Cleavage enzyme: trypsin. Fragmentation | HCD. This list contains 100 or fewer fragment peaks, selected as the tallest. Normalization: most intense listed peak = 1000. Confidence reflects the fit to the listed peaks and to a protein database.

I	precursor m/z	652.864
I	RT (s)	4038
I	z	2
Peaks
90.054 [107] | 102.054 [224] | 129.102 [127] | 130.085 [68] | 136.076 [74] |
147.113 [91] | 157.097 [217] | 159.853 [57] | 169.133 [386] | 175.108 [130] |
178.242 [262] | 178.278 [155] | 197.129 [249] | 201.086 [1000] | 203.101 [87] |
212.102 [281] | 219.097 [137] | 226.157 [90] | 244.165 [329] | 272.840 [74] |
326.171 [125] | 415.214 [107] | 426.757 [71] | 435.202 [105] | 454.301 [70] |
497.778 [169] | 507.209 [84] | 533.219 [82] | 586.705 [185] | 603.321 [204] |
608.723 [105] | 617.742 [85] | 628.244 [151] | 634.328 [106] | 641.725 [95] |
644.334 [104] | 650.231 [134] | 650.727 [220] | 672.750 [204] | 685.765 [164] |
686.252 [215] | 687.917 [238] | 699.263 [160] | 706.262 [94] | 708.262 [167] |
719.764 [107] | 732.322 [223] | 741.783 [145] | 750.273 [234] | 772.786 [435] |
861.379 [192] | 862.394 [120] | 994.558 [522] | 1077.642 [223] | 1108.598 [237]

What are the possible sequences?
VPNPTVNEPLPK
How sure: 99%

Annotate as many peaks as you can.
147.113  y1
244.165  y2
454.301  y4
994.558  y9
497.778  y9++
1108.598  y10
603.321  y11++
197.129  b2
129.102  y1-H2O
130.085  y1-NH3
226.157  y2-H2O
169.133  a2
102.054  E immonium

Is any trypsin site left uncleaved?
Zero missed sites.

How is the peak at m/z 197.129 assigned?
m/z 197.129 corresponds to b2, i.e. the first 2 residues (VP), charge 1+.

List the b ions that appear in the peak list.
b2.

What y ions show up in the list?
y1, y2, y4, y9, y10 and y11.